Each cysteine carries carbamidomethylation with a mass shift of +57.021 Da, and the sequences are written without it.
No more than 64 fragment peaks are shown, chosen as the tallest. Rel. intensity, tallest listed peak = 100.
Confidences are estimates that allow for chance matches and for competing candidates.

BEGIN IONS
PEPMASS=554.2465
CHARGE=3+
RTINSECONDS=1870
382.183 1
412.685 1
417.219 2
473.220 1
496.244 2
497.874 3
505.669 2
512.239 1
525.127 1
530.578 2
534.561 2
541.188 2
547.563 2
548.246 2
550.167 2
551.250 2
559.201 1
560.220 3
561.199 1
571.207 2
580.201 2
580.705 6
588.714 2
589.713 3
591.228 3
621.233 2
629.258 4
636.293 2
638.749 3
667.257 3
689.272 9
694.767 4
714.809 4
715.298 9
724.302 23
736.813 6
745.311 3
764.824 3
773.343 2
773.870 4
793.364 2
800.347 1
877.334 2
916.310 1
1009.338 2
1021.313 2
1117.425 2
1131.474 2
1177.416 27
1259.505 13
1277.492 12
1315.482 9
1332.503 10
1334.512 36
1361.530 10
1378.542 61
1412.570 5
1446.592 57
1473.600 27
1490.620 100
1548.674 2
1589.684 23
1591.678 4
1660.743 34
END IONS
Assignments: y12 at 1490.620, y9 at 1177.416, y12-NH3 at 1473.600, y13 at 1589.684, y11²⁺ at 689.272, y9-NH3²⁺ at 580.705, y12-H2O²⁺ at 736.813, y10²⁺ at 638.749, y3 at 417.219, y7 at 1009.338, precursor-H2O³⁺ at 548.246
Top hit: AVITVPAYFNDNQR with an iron(III) ion in place of three protons (+52.911 Da); the site is not settled [0.90]

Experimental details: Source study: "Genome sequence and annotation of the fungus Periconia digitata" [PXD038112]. The sample originates from Periconia digitata. Experimental condition: strain: Y3 (CNCM I-4278); material: mycelium. The peptides come from proteins digested with trypsin. Instrument of acquisition: timsTOF Pro.